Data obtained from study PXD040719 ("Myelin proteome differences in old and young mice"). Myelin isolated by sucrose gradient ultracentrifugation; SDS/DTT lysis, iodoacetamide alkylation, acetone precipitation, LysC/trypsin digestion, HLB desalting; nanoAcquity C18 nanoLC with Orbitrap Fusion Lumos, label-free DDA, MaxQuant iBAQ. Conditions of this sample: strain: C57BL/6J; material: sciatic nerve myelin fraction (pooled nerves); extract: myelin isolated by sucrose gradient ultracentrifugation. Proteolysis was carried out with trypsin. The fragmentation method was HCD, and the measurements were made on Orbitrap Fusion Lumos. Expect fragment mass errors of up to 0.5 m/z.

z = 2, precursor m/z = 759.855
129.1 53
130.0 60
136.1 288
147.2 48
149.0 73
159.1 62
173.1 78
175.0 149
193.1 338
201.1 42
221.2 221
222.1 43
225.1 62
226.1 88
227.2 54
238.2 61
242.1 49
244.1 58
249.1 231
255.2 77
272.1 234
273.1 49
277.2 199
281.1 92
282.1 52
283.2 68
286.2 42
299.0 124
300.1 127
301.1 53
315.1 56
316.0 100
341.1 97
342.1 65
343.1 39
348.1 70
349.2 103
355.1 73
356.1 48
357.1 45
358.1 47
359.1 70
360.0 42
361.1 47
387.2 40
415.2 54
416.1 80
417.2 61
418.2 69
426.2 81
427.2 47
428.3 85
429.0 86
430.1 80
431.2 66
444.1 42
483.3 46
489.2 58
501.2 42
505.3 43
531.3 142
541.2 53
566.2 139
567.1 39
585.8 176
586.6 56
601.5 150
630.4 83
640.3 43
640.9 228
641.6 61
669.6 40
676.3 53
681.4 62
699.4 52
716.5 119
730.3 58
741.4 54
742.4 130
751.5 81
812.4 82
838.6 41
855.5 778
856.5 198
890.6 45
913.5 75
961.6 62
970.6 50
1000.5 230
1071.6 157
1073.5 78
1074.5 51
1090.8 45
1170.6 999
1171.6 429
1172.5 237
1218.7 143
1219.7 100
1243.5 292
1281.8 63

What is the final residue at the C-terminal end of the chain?
Residue: arginine (R).

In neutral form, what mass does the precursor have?
In daltons, 1517.695, from (m/z − 1.00728) × 2.

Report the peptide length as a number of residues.
Residues: 13.

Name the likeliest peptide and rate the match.
GYQPCDPQVIQDR (confident, 99%)

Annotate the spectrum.
1170.6: y10; 855.5: y7; 1171.6: y10 13C; 193.1: a2; 136.1: Y immonium; 272.1: y2-H2O; 640.9: y11-H2O^2+; 221.2: b2; 856.5: y7 13C; 585.8: y10^2+; 175.0: y1; 531.3: y4; 349.2: b3; 428.3: b4-H2O; 630.4: y5; 741.4: y6-NH3; 838.6: y7-NH3

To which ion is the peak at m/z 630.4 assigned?
The peak at m/z 630.4 is the ion y5, which here means the last 5 residues (VIQDR), charge 1+.